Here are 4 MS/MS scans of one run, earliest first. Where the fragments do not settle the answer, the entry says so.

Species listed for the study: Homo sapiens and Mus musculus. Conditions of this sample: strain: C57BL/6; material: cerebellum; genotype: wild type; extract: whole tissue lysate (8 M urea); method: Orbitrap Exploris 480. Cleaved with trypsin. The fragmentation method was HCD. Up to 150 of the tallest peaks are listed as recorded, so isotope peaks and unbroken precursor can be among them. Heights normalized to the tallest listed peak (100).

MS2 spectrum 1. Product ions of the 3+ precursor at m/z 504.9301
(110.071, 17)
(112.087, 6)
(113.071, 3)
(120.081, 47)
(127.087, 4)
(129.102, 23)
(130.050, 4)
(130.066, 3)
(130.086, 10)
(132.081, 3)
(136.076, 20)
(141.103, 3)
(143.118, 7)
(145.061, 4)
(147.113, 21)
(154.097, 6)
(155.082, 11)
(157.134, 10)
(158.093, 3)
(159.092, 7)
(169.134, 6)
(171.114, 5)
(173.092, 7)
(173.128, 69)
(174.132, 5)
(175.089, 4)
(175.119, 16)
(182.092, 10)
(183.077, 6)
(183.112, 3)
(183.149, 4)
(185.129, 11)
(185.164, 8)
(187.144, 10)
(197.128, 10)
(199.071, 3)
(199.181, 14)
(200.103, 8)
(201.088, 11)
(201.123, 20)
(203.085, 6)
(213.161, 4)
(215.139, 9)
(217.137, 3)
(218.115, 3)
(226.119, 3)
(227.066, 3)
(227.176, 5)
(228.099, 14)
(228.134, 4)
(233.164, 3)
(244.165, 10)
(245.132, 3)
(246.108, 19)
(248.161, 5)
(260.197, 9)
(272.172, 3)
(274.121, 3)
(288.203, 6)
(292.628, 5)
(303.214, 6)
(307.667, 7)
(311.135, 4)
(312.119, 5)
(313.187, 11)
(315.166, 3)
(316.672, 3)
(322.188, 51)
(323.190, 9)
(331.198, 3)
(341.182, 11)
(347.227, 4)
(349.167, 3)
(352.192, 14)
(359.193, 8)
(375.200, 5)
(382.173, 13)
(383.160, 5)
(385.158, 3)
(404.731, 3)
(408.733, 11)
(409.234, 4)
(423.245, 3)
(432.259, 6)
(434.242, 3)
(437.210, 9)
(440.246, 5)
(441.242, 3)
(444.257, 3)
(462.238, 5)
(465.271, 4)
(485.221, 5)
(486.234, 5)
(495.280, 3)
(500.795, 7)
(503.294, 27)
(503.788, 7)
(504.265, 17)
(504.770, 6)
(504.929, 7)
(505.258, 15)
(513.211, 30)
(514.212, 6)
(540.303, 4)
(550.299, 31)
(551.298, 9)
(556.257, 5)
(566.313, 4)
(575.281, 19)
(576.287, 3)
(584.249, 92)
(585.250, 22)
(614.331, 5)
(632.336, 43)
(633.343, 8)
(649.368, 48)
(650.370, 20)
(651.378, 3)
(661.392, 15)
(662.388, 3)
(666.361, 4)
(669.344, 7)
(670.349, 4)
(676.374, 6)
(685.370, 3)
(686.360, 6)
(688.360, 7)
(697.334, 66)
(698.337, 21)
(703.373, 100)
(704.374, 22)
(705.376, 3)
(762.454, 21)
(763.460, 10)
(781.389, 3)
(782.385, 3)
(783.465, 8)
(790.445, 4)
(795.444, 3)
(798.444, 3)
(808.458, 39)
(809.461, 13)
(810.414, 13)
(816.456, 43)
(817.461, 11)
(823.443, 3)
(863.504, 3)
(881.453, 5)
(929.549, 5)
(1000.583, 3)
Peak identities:
- 147.113: y1
- 303.214: y2
- 432.259: y3
- 503.294: y4
- 632.336: y5
- 316.672: y5++
- 703.373: y6
- 352.192: y6++
- 816.456: y7
- 408.733: y7++
- 929.549: y8
- 465.271: y8++
- 1000.583: y9
- 500.795: y9++
- 566.313: y10++
- 200.103: b2
- 311.135: b3
- 382.173: b4
- 513.211: b5
- 584.249: b6
- 697.334: b7
- 810.414: b8
- 881.453: b9
- 129.102: y1-H2O
- 130.086: y1-NH3
- 614.331: y5-H2O
- 307.667: y5-H2O++
- 685.370: y6-H2O
- 798.444: y7-H2O
- 182.092: b2-H2O
- 183.077: b2-NH3
- 485.221: a5
- 556.257: a6
- 669.344: a7
- 157.134: internal AL-CO
- 173.092: internal AE-CO
- 175.089: internal AM-CO
- 185.129: internal AL
- 199.181: internal LL-CO
- 201.088: internal AE
- 203.085: internal AM
- 227.176: internal LL
- 274.121: internal AMA
- 486.234: internal EAER
- 112.087: Imm-R-NH3
- 409.234: y7++ isotope
- 514.212: b5 isotope
- 585.250: b6 isotope
- 633.343: y5 isotope
- 670.349: a7 isotope
- 698.337: b7 isotope
- 704.374: y6 isotope
- 705.376: y6 2nd isotope
- 817.461: y7 isotope
Best candidate: QAE(-h2o)AMALLAEAERK, probability 65%

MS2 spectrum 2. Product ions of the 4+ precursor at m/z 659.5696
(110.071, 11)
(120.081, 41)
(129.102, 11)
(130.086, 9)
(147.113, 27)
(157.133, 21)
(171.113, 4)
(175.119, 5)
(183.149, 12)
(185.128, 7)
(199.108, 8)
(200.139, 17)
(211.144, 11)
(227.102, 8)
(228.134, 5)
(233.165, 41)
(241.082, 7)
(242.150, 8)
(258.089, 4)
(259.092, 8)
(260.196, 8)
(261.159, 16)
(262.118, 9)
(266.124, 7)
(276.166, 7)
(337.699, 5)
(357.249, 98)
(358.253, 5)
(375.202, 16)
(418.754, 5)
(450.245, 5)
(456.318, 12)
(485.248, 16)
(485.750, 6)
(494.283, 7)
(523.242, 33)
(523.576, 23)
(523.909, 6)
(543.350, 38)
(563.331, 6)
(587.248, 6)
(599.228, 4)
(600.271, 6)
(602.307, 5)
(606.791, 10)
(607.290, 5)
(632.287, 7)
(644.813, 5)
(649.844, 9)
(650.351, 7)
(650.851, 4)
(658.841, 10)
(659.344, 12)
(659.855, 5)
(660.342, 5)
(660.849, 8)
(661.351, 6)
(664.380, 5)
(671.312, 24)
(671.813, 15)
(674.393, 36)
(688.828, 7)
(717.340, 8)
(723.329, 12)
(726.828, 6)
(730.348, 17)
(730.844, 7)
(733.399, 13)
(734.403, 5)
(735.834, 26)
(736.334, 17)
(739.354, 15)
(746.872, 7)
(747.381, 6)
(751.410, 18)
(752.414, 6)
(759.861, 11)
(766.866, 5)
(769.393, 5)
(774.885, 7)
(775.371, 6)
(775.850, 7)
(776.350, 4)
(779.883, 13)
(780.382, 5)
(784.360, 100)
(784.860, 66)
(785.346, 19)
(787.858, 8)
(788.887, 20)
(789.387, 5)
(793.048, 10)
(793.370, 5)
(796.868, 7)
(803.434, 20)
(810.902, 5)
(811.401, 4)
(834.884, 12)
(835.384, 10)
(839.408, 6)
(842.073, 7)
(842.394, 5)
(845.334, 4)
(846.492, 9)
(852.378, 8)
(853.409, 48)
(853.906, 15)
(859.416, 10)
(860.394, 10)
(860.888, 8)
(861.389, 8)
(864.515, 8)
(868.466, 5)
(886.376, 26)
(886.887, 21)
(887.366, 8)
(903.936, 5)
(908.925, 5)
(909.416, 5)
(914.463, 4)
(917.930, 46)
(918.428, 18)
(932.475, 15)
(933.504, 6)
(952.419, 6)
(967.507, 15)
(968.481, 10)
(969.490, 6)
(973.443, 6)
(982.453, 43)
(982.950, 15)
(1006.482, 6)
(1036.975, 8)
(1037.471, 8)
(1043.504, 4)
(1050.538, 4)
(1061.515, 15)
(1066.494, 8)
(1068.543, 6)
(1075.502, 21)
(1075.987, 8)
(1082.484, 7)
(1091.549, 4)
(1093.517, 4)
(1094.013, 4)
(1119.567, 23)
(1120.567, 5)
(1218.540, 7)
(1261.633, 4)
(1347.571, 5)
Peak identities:
- 175.119: y1
- 494.283: y3
- 485.248: y7++
- 606.791: y9++
- 671.312: y10++
- 735.834: y11++
- 784.360: y12++
- 523.242: y12+++
- 834.884: y13++
- 1036.975: y17++
- 1093.517: y18++
- 185.128: b2
- 242.150: b3
- 450.245: b5
- 563.331: b6
- 664.380: b7
- 751.410: b8
- 967.507: b10
- 1068.543: b11
- 726.828: y11-H2O++
- 775.850: y12-NH3++
- 733.399: b8-H2O
- 1050.538: b11-H2O
- 157.133: a2
- 266.124: internal GAH
- 599.228: internal PEEQD
- 110.071: Imm-H
- 120.081: Imm-F
- 485.750: y7++ isotope
- 523.576: y12+++ isotope
- 523.909: y12+++ 2nd isotope
- 607.290: y9++ isotope
- 671.813: y10++ isotope
- 734.403: b8-H2O isotope
- 736.334: y11++ isotope
- 752.414: b8 isotope
- 776.350: y12-NH3++ isotope
- 784.860: y12++ isotope
- 835.384: y13++ isotope
- 1037.471: y17++ isotope
- 1094.013: y18++ isotope
Best candidate: ALGAHLTSICTPEEQDFVNDRYR, probability 99%
Matched intensity: 32%

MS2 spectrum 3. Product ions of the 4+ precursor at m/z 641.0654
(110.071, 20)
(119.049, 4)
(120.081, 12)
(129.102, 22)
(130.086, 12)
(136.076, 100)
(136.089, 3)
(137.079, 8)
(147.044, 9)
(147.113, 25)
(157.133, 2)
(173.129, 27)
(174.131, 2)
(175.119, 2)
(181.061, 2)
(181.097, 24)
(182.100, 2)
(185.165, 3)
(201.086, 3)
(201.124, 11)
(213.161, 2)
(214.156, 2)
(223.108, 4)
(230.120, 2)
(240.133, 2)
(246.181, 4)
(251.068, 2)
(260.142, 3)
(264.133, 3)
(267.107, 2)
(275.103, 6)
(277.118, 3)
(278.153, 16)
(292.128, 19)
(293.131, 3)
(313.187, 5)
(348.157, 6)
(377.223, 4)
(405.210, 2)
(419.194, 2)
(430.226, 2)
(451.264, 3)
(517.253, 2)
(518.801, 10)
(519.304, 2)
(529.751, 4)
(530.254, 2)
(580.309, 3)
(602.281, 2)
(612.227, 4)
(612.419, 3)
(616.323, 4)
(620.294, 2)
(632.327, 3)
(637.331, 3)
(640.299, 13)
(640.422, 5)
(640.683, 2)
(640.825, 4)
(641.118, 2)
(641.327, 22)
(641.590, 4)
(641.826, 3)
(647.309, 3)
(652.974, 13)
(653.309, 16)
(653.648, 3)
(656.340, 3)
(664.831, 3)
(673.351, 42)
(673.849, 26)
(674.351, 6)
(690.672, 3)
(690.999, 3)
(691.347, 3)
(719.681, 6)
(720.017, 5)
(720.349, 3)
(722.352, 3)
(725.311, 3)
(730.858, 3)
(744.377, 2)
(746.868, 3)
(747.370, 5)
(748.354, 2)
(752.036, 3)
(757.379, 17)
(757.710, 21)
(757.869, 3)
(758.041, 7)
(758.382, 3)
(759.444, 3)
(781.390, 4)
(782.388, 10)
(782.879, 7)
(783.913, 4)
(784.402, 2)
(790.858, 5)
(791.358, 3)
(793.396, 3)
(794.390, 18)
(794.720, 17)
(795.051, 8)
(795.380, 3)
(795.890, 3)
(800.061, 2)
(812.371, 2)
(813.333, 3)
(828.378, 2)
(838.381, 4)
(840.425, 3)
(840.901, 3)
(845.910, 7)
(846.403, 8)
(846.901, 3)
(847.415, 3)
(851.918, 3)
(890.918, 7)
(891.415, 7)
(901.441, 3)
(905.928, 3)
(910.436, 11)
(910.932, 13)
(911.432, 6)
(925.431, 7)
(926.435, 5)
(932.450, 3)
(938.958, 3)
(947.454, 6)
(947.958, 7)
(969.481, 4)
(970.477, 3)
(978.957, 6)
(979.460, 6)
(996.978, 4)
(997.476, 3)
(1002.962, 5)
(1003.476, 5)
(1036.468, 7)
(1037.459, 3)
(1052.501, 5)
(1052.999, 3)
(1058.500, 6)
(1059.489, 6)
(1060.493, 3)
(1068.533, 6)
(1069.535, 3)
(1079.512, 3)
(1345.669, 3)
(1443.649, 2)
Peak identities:
- 147.113: y1
- 278.153: y2
- 377.223: y3
- 518.801: y8++
- 673.351: y11++
- 730.858: y12++
- 845.910: y14++
- 910.436: y15++
- 978.957: y16++
- 652.974: y16+++
- 690.672: y17+++
- 719.681: y18+++
- 757.379: y19+++
- 800.061: y20+++
- 292.128: b2
- 405.210: b3
- 1036.468: b17++
- 129.102: y1-H2O
- 130.086: y1-NH3
- 260.142: y2-H2O
- 664.831: y11-NH3++
- 722.352: y12-NH3++
- 275.103: b2-NH3
- 264.133: a2
- 173.129: internal LS-CO
- 185.165: internal LV-CO
- 201.124: internal LS
- 213.161: internal LV
- 267.107: internal HE
- 451.264: internal LSIH
- 110.071: Imm-H
- 136.076: Imm-Y
- 137.079: Imm-Y isotope
- 174.131: internal LS-CO isotope
- 293.131: b2 isotope
- 519.304: y8++ isotope
- 653.309: y16+++ isotope
- 653.648: y16+++ 2nd isotope
- 673.849: y11++ isotope
- 674.351: y11++ 2nd isotope
- 720.017: y18+++ isotope
- 720.349: y18+++ 2nd isotope
- 757.710: y19+++ isotope
- 758.041: y19+++ 2nd isotope
- 758.382: y19+++ 3rd isotope
- 910.932: y15++ isotope
- 911.432: y15++ 2nd isotope
- 979.460: y16++ isotope
Best candidate: YQLSIHETEDPN(-nh3)DNRYLLVMK, probability 65%

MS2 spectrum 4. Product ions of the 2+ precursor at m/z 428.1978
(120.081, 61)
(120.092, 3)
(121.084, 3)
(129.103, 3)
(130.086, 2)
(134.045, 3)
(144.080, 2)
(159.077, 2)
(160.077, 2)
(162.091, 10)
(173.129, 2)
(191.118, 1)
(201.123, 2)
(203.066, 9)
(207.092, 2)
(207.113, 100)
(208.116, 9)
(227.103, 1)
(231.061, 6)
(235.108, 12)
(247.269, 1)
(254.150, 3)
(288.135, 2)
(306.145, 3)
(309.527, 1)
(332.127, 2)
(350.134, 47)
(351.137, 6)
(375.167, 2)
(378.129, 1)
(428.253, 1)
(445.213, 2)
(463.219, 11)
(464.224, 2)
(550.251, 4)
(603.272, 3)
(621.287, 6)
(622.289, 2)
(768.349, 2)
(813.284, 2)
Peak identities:
- 134.045: y1
- 203.066: y2
- 350.134: y3
- 463.219: y4
- 550.251: y5
- 621.287: y6
- 768.349: y7
- 235.108: b2
- 306.145: b3
- 332.127: y3-H2O
- 445.213: y4-H2O
- 603.272: y6-H2O
- 288.135: b3-H2O
- 375.167: b4-H2O
- 207.113: a2
- 159.077: internal AS
- 173.129: internal SL-CO
- 201.123: internal SL
- 120.081: Imm-F
- 121.084: Imm-F isotope
- 208.116: a2 isotope
- 351.137: y3 isotope
- 464.224: y4 isotope
- 622.289: y6 isotope
Best candidate: SFASLFS(-h2o)D, probability 70%; or SFASLFSD(-h2o), probability 15%